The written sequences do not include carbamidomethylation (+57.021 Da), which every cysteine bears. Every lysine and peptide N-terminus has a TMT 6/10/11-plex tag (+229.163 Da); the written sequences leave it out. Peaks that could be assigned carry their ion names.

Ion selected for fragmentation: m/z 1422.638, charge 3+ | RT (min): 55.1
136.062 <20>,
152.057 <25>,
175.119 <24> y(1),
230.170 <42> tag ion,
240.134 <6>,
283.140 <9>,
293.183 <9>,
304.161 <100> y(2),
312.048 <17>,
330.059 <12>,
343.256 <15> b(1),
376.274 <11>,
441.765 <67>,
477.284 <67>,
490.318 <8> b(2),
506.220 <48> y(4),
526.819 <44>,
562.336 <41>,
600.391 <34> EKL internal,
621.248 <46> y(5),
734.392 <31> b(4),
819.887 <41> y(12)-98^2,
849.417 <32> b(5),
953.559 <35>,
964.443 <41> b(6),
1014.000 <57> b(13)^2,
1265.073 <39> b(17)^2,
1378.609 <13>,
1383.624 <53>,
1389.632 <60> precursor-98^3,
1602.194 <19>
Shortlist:
- LFEDDDSNEKLFDEEEDS[+79.9663]SEKLFDDSDER selected as M+1 (possible)
- LFEDDDSNEKLFDEEEDSS[+79.9663]EKLFDDSDER selected as M+1 (possible)
Protein's organism: Homo sapiens

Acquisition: Sampled organism(s): Homo sapiens. Experimental condition: strain: NCI-H1155; material: cells; health: lung cancer cell line; dose: 1 µM; time: 3 h; extract: IMAC phosphopeptide enrichment; tmt channels: DMSO vehicle, foretinib, cabozantinib (duplicates each). Digestion was done with trypsin. MS instrument: Q Exactive.